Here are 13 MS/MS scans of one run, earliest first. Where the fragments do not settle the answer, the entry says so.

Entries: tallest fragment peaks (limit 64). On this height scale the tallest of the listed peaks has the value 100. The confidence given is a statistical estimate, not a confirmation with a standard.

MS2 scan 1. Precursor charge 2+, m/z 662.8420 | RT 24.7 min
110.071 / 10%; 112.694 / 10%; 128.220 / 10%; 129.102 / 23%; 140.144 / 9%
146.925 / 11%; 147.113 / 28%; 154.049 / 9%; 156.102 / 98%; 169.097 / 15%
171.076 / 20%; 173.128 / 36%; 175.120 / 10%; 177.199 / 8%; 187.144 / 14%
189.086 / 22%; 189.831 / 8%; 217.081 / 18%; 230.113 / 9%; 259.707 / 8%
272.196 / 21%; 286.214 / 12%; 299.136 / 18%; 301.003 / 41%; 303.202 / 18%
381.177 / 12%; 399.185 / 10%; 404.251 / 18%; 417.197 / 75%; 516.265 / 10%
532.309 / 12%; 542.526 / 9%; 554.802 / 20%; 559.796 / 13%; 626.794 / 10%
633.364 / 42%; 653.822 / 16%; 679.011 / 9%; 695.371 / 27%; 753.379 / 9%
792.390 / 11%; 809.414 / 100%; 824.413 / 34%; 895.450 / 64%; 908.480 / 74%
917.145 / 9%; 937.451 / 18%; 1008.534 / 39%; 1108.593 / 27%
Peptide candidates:
- SEK(+72.02)VNYQTGVK | 90%
Error: +1.8 ppm; Cleavages seen: 8 of 10; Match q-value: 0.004; Precursor neutral mass: 1323.669 Da; Order not shown by the fragments: S1-E2, G9-V10
Annotation:
y1-H2O: 129.102
y1: 147.113
a2: 189.086
b2: 217.081
internal QT: 230.113
y3: 303.202
b3-H2O: 399.185
y4: 404.251
b3: 417.197
b4: 516.265
y5: 532.309
y9²⁺: 554.802
y6: 695.371
y7-NH3: 792.390
y7: 809.414
y8: 908.480
y9: 1108.593

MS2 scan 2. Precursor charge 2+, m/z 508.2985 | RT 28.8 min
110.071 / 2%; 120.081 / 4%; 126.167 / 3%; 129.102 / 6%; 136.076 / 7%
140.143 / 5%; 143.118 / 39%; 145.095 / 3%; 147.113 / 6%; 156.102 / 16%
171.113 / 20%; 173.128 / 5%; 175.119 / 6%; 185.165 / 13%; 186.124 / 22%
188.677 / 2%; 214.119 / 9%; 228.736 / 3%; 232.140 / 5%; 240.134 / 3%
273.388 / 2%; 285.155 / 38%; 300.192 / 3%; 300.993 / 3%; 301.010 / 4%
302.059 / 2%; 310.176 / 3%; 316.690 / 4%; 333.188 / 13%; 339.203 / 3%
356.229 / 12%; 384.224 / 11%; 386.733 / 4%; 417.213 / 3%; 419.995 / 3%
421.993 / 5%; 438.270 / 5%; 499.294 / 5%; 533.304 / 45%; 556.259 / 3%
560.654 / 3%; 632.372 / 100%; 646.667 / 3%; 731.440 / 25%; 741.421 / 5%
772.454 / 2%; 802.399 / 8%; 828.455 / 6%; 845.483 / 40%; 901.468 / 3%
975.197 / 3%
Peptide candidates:
- GLNVVK(+72.02)TGR | 90%
Error: +0.3 ppm; Cleavages seen: 7 of 8; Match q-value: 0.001; Protein: Nucleoside diphosphate kinase (LOC113205484, A0A6J1S7C4); Precursor neutral mass: 1014.582 Da; Order not shown by the fragments: G1-L2
Annotation:
a2: 143.118
b2: 171.113
y1: 175.119
internal NV-CO: 186.124
internal NV: 214.119
y2: 232.140
b3: 285.155
internal VK(+72.02): 300.192
y5²⁺: 316.690
y3: 333.188
a4: 356.229
b4: 384.224
p-H2O²⁺: 499.294
y4: 533.304
y5: 632.372
y6: 731.440
y7-NH3: 828.455
y7: 845.483

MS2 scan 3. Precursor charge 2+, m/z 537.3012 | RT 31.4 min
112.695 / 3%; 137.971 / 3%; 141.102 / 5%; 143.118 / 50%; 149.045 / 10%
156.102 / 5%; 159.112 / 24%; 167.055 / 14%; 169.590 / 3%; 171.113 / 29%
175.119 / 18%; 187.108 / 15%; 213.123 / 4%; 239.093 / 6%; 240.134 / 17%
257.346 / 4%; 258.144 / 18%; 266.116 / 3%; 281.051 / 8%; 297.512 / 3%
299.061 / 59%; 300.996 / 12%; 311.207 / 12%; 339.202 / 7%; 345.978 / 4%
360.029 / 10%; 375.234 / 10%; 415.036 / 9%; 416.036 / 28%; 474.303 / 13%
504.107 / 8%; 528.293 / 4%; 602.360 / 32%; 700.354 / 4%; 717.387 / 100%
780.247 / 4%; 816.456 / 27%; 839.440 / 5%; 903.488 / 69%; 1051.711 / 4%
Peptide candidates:
- GLSVDQVK(+72.02)R | 90%
Error: +0.2 ppm; Cleavages seen: 7 of 8; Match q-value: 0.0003; Protein: Calcium-transporting ATPase (LOC113212421, A0A6J1T0Z0); Precursor neutral mass: 1072.588 Da; Order not shown by the fragments: G1-L2
Annotation:
a2: 143.118
internal SV-CO: 159.112
b2: 171.113
y1: 175.119
internal SV: 187.108
b3-H2O: 240.134
b3: 258.144
b4-H2O: 339.202
y2: 375.234
y3: 474.303
p-H2O²⁺: 528.293
y4: 602.360
y5-NH3: 700.354
y5: 717.387
y6: 816.456
y7: 903.488

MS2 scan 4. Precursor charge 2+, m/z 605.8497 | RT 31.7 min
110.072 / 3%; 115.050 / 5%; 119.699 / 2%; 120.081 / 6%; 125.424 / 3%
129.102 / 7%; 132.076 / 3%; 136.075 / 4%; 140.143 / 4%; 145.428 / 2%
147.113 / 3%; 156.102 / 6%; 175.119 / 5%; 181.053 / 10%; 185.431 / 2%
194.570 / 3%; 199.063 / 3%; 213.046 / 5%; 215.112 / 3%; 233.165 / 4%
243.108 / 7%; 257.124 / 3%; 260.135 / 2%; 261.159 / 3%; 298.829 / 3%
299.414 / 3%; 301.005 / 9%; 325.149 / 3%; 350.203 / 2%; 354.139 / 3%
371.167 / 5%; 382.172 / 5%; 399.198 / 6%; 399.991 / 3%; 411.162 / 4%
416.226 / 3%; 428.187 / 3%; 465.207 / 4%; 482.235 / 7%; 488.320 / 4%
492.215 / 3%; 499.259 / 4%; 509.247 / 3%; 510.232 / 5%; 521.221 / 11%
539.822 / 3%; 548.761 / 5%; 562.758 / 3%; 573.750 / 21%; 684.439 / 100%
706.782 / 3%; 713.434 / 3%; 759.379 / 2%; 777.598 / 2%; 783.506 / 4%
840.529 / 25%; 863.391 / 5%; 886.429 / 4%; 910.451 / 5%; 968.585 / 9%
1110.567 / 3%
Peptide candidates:
- GGQQGVPVLK(+72.02)R | 90%
Error: +1.5 ppm; Cleavages seen: 7 of 10; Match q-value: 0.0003; Precursor neutral mass: 1209.685 Da; Order not shown by the fragments: P7-V8, L9-K10
Annotation:
b2: 115.050
y1: 175.119
a3: 215.112
b3: 243.108
internal QQ: 257.124
b4-NH3: 354.139
b4: 371.167
b5-NH3: 411.162
b5: 428.187
y3: 488.320
b6-H2O: 509.247
b6-NH3: 510.232
y5: 684.439
y6: 783.506
y7: 840.529
y8: 968.585

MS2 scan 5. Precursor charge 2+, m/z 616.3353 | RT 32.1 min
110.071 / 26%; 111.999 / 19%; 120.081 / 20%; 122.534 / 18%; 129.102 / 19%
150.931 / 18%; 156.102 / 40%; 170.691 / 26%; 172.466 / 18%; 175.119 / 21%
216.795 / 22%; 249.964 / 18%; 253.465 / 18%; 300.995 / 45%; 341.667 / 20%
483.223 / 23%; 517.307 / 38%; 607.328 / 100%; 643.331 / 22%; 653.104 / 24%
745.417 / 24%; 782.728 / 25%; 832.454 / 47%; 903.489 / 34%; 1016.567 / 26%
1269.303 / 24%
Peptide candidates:
- QSLASEVAK(+72.02)AR | 90%
Error: -0.6 ppm; Cleavages seen: 6 of 10; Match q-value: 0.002; Precursor neutral mass: 1230.656 Da; Order not shown by the fragments: Q1-S2, E6-V7, A8-A10
Annotation:
y1: 175.119
y4: 517.307
p-H2O²⁺: 607.328
y6: 745.417
y7: 832.454
y8: 903.489
y9: 1016.567

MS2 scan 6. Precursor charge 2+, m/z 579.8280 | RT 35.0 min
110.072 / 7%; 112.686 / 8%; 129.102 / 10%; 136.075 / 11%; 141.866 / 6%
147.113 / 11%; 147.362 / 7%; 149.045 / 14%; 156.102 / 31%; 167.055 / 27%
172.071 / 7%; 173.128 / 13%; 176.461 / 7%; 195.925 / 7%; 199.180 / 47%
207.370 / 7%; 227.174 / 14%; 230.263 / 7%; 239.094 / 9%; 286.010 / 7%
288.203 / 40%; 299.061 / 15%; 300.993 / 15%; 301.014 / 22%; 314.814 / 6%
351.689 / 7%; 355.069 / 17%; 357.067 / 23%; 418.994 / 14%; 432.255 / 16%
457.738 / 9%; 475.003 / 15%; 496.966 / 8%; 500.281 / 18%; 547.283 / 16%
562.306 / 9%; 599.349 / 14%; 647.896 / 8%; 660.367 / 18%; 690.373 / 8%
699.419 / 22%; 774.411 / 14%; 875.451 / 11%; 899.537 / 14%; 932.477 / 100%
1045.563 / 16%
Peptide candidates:
- ILGTNIDGK(+72.02)R | 90%
Error: +0.9 ppm; Cleavages seen: 7 of 9; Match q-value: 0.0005; Protein: Small ribosomal subunit protein uS13 (LOC113214035, A0A6J1T628); Precursor neutral mass: 1157.641 Da; Order not shown by the fragments: G8-R10
Annotation:
a2: 199.180
b2: 227.174
y3: 432.255
y8-H2O²⁺: 457.738
y4: 547.283
y5: 660.367
y6: 774.411
y7: 875.451
y8: 932.477
y9: 1045.563

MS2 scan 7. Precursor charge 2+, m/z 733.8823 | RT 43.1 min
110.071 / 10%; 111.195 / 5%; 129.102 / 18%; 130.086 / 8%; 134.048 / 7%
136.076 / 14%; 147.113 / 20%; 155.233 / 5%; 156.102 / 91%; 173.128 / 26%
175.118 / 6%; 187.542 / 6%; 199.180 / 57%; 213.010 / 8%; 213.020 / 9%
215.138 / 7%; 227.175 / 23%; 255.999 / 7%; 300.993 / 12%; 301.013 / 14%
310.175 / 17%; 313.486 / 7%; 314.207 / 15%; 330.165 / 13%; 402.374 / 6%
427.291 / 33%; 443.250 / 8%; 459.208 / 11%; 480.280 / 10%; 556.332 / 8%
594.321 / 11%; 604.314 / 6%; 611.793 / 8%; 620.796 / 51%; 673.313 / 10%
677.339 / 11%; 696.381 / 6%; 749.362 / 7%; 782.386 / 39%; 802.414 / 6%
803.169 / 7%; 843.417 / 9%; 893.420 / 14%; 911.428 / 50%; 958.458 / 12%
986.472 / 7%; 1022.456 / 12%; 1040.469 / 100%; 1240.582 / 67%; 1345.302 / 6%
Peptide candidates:
- ILK(+72.02)EEGMNGLYK | 90%
Error: +0.9 ppm; Cleavages seen: 9 of 11; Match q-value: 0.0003; Protein: Phosphate carrier protein, mitochondrial (LOC113211872, A0A6J1SZC1); Precursor neutral mass: 1465.750 Da; Order not shown by the fragments: G6-M7, G9-L10
Annotation:
y1-H2O: 129.102
y1-NH3: 130.086
Y immonium: 136.076
y1: 147.113
a2: 199.180
b2: 227.175
y2: 310.175
internal LK(+72.02): 314.207
internal K(+72.02)E: 330.165
b3: 427.291
internal LK(+72.02)E: 443.250
internal K(+72.02)EE: 459.208
y4: 480.280
b4: 556.332
y5: 594.321
y10-H2O²⁺: 611.793
y10²⁺: 620.796
y11²⁺: 677.339
y7: 782.386
y8-H2O: 893.420
y8: 911.428
y9-H2O: 1022.456
y9: 1040.469
y10: 1240.582

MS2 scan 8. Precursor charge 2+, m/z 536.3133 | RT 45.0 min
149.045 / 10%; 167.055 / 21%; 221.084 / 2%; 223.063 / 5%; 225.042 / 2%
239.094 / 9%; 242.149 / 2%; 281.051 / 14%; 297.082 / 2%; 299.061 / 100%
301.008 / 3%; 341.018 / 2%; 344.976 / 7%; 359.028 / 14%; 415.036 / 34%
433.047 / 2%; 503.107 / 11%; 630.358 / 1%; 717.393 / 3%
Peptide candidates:
- GALISPWK(+72.02)K | 35%
Precursor neutral mass: 1070.612 Da
Annotation:
b3: 242.149
y4: 630.358
y5: 717.393

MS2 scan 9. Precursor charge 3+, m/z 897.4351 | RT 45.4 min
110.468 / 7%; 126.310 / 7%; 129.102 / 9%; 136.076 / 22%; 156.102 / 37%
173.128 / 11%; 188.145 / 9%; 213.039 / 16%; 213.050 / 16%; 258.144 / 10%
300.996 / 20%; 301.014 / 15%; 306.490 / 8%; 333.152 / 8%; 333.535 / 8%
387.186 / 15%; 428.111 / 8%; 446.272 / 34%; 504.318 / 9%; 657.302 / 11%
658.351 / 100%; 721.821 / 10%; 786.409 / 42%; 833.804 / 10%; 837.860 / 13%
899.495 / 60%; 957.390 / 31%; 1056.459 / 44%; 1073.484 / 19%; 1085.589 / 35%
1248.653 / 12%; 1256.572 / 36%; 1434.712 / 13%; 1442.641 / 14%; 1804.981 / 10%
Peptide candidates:
- SASESSHGDVVK(+72.02)GEYSVLQPDGITR | 40%
Precursor neutral mass: 2689.283 Da
Annotation:
Y immonium: 136.076
internal K(+72.02)G: 258.144
internal K(+72.02)GE: 387.186
y4: 446.272
b13²⁺: 657.302
y6: 658.351
b14²⁺: 721.821
y7: 786.409
b16-H2O²⁺: 837.860
y8: 899.495
b10: 957.390
b11: 1056.459
y10: 1085.589
y11: 1248.653
b12: 1256.572
y13: 1434.712
b14: 1442.641

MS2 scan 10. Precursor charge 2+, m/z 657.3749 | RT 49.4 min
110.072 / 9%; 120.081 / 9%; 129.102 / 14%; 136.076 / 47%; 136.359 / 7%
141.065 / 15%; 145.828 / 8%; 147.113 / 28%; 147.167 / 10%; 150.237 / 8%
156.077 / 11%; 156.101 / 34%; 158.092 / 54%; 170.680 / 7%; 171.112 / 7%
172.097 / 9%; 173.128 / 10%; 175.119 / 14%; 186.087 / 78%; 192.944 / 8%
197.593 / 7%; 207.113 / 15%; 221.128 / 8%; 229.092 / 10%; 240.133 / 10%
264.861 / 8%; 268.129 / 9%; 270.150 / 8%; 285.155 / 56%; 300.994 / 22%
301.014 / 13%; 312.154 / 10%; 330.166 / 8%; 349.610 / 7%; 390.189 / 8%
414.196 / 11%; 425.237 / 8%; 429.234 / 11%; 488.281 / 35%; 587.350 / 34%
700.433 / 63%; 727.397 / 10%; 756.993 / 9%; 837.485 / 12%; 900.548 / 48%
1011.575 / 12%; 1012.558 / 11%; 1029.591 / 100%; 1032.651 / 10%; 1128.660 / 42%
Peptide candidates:
- NAVEK(+86.04)VVNNIK | 90%
Error: +0.1 ppm; Cleavages seen: 6 of 10; Protein: Translation initiation factor eIF2B subunit alpha (KUF71_019478, A0AAE1L888); Precursor neutral mass: 1312.735 Da; Order not shown by the fragments: N1-A2, K5-V6, N8-I10
Annotation:
y1-H2O: 129.102
y1: 147.113
a2: 158.092
internal AV: 171.112
b2: 186.087
internal NN: 229.092
b3-NH3: 268.129
b3: 285.155
b4: 414.196
y4: 488.281
y5: 587.350
b6: 727.397
y7: 900.548
y8-H2O: 1011.575
y8-NH3: 1012.558
y8: 1029.591
y9: 1128.660

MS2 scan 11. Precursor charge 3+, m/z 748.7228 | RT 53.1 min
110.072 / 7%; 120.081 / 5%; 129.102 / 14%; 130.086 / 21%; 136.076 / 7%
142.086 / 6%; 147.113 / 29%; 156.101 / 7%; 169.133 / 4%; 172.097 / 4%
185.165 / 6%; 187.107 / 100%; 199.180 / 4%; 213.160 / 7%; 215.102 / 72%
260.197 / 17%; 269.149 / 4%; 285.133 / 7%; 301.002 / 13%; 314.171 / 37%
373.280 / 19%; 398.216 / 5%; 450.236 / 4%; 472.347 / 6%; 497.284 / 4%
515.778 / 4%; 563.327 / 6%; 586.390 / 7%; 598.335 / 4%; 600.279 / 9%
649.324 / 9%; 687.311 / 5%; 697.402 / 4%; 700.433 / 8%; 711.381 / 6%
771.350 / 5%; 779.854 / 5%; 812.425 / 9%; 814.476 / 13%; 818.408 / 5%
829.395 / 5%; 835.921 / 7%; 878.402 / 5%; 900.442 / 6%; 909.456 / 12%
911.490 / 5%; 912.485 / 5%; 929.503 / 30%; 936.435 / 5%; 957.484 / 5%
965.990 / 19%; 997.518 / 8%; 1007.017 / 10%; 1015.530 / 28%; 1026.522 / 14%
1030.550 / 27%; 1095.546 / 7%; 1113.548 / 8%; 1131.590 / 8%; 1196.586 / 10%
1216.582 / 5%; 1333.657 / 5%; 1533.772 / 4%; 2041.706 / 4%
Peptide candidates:
- DVVIFHK(+72.02)DSTTDNNNVLIK | 90%
Error: +1.4 ppm; Cleavages seen: 17 of 18; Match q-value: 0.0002; Protein: Allergen Cr-PI-like (LOC113202645, A0A9C6U112); Precursor neutral mass: 2243.147 Da; Order not shown by the fragments: D1-V2
Annotation:
H immonium: 110.072
F immonium: 120.081
y1-H2O: 129.102
y1-NH3: 130.086
y1: 147.113
internal VI-CO: 185.165
a2: 187.107
internal VI: 213.160
b2: 215.102
y2: 260.197
internal FH: 285.133
b3: 314.171
y3: 373.280
internal IFH: 398.216
y4: 472.347
internal VIFH: 497.284
y9²⁺: 515.778
y5: 586.390
internal IFHK(+72.02): 598.335
internal FHK(+72.02)D: 600.279
b11-H2O²⁺: 649.324
y6: 700.433
b6: 711.381
y7: 814.476
y14²⁺: 835.921
y15-H2O²⁺: 900.442
y15²⁺: 909.456
b7: 911.490
y8-NH3: 912.485
y8: 929.503
b16²⁺: 936.435
y16-NH3²⁺: 957.484
y16²⁺: 965.990
y17-NH3²⁺: 1007.017
y17²⁺: 1015.530
b8: 1026.522
y9: 1030.550
b9-H2O: 1095.546
b9: 1113.548
y10: 1131.590
b10-H2O: 1196.586
y12: 1333.657
y13: 1533.772

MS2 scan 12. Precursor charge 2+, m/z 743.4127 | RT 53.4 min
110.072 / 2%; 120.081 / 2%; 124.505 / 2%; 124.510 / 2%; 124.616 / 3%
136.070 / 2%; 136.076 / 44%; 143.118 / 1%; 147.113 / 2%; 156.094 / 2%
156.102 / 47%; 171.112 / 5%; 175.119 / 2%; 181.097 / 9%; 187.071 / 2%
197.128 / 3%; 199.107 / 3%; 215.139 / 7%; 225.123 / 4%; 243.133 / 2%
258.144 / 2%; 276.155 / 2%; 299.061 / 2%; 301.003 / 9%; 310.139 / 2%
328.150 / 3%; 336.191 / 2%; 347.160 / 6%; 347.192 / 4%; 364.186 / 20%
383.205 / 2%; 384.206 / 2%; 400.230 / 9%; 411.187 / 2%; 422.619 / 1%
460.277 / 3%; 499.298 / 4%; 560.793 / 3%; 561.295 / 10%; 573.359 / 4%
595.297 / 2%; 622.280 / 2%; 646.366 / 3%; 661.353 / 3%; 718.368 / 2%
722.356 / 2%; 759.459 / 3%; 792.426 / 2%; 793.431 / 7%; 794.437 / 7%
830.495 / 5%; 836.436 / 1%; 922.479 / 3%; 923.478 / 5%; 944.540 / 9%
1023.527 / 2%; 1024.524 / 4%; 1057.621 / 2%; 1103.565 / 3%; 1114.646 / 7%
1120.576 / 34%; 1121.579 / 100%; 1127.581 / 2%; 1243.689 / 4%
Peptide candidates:
- ELEGLNAK(+58.01)LLAEK | 40%
Precursor neutral mass: 1484.811 Da
Annotation:
y1: 147.113
a2: 215.139
b2-H2O: 225.123
b2: 243.133
y2-H2O: 258.144
y2: 276.155
y3: 347.192
b4-H2O: 411.187
y4: 460.277
y5: 573.359
b12-H2O²⁺: 661.353
y6: 759.459
y7: 830.495
y8: 944.540
y9: 1057.621
y10: 1114.646
y11: 1243.689

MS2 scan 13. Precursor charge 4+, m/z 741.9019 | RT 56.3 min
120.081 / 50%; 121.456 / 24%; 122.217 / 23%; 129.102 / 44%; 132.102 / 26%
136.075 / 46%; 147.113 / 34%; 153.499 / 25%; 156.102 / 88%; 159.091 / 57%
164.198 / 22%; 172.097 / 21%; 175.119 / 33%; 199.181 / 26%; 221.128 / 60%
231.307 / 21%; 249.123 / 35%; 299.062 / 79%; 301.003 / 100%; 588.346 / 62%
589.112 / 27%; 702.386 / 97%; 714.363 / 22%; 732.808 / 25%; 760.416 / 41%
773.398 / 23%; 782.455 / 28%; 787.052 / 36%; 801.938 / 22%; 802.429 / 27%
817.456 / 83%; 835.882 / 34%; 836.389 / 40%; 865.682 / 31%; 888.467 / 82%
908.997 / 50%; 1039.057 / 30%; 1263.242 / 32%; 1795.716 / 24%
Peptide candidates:
- FIHLSALN(+0.98)ATPKPEPK(+86.04)MLWNGSGVLR picked at isotope +1 | 35%
- FIHLSALNATPKPEPK(+86.04)MLWNGSGVLR picked at isotope +2 | 5%
Either deamidation, or the instrument picked a heavier isotope.
Precursor neutral mass: 2963.578 Da (M+1 peak)
Annotation (first sequence):
F immonium: 120.081
W immonium: 159.091
y1: 175.119
y6: 588.346
y7: 702.386
b7: 782.455
y8: 888.467

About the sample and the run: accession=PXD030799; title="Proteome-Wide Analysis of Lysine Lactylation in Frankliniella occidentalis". Source species: Frankliniella sp. BIOUG14947-G11. Whole thrips ground in liquid nitrogen, urea lysis, TCA precipitation, trypsin digestion, anti-L-lactyllysine antibody immunoaffinity enrichment; nanoLC reversed-phase C18, 60 min gradient, Orbitrap data-dependent MS/MS (HCD). Sample conditions: material: whole insect; extract: anti-lactyllysine immunoaffinity enrichment. The sample was digested using trypsin. The mass spectrometer used was Q Exactive HF, with HCD as the fragmentation method.